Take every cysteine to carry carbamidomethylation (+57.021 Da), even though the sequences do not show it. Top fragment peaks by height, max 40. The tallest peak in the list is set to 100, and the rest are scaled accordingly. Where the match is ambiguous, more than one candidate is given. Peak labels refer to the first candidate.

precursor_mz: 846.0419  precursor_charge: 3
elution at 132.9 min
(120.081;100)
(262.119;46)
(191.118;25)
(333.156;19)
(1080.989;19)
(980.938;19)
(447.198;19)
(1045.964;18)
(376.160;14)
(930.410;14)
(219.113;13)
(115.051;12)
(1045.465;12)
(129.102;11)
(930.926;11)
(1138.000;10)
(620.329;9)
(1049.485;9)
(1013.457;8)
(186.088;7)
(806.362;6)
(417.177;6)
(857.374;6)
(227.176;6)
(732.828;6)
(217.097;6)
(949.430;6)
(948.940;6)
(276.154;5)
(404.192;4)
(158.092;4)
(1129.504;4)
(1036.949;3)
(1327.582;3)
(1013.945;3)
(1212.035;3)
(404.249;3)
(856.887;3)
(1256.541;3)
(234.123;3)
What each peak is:
m/z 115.05: b1
m/z 120.08: imm(F)
m/z 129.10: y1-H2O
m/z 158.09: internal-NA-CO
m/z 186.09: internal-NA
m/z 234.12: a2
m/z 262.12: b2
m/z 276.15: y2
m/z 333.16: internal-FNA
m/z 376.16: b3
m/z 404.25: y3
m/z 447.20: b4
m/z 620.33: y5
m/z 732.83: y12++
m/z 806.36: y13++
m/z 856.89: y14++
m/z 930.41: y15++
m/z 948.94: y16-CH4SO++
m/z 980.94: y16++
m/z 1013.46: y17-CH4SO++
m/z 1036.95: y17-NH3++
m/z 1045.47: y17++
m/z 1045.96: y17++ isotope
m/z 1080.99: y18++
m/z 1129.50: y19-NH3++
m/z 1138.00: y19++
m/z 1256.54: y10
m/z 1327.58: y11
Best hit: [Carbamyl]-AFNAETFTFHADM[Oxidation]CTLSEKEK, 85% or something unlisted, 15%
Mods: carbamylation on the N-terminus and oxidation on M13
Monoisotopic mass: 2535.1046 Da
Precursor error: -0.3 ppm
Explained intensity: 80%
Backbone bonds with an ion: 14 of 20

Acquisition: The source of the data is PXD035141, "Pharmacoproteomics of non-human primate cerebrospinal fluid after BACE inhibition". Sample species: Macaca mulatta. Experimental condition: material: cerebrospinal fluid. Protease: trypsin. Mass spectrometer: Q Exactive. Fragmentation method: HCD.